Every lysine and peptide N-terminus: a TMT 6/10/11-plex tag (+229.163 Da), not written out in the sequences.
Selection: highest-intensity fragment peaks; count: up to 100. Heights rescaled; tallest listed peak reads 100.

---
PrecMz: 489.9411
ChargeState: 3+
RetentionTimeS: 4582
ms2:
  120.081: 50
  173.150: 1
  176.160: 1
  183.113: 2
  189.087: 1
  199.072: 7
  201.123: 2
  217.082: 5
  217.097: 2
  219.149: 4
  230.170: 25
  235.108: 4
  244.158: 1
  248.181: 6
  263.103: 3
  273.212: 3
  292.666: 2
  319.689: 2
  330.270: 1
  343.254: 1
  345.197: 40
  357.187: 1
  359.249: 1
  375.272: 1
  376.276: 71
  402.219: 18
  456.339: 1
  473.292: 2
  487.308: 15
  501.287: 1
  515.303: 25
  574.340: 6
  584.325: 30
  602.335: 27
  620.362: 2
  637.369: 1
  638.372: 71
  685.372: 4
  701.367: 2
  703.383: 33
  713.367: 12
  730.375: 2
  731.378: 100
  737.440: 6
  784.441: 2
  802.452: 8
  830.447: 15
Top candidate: DGISEVFDK
Certainty: 0.99
Elemental formula: C60[13C]8H108N12[15N]2O21
Calculated monoisotopic mass: 1466.8023 Da
Share of listed intensity explained: 94%
Cleavages seen: 7 of 8
Protein's organism: Drosophila melanogaster
Neutral mass: 1466.801 Da
Order not fixed by the main ion series: F7-D8
Annotation:
m/z 731.38: b5
m/z 638.37: y3
m/z 376.28: y1
m/z 120.08: immonium F
m/z 345.20: b1
m/z 703.38: a5
m/z 584.33: b4-H2O
m/z 602.34: b4
m/z 230.17: cleaved tag
m/z 515.30: b3
m/z 402.22: b2
m/z 830.45: b6
m/z 487.31: a3
m/z 713.37: b5-H2O
m/z 802.45: a6
m/z 199.07: SE-H2O internal
m/z 737.44: y4
m/z 574.34: a4
m/z 217.08: SE internal
m/z 235.11: FD-CO internal
m/z 263.10: FD internal
m/z 473.29: y2-H2O
m/z 620.36: y3-H2O
m/z 319.69: y3(2+)
m/z 201.12: IS internal
m/z 183.11: IS-H2O internal
m/z 359.25: y1-NH3
m/z 189.09: SE-CO internal

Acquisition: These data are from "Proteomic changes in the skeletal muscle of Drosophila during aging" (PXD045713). The analysed material came from Drosophila melanogaster. The sample: run type: fraction series; strain: w1118; material: thorax (skeletal muscle), male; mixed conditions: age 1 week and 8 weeks; fraction: 12. Proteins were digested with trypsin. Measured on Orbitrap Fusion (HCD).